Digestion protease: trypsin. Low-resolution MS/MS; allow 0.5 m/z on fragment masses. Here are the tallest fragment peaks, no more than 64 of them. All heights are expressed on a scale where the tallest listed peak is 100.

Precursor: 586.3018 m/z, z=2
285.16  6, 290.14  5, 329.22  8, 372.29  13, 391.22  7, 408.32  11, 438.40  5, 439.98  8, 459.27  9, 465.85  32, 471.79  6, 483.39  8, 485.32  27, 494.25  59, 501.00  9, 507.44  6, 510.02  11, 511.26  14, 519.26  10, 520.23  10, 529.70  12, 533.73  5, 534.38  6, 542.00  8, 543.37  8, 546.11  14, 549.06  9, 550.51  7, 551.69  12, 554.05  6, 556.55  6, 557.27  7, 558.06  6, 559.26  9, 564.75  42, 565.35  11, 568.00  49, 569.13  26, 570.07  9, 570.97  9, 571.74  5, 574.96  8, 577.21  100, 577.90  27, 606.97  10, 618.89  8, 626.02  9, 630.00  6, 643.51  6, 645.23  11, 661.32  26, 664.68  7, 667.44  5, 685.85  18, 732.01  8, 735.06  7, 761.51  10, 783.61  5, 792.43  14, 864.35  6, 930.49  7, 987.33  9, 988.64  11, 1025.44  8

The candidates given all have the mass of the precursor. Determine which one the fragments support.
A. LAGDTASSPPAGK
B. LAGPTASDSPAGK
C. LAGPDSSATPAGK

The answer is B. In terms of matched b and y ions, the counts are 10 for A, 12 for B and 7 for C.

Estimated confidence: 99%
Annotation:
372.29 y_4
459.27 y_5
661.32 y_7
930.49 y_10
465.85 y_10++
987.33 y_11
494.25 y_11++
529.70 y_12++
511.26 b_6
1025.44 b_12
557.27 y_6-NH3
577.21 p-H2O++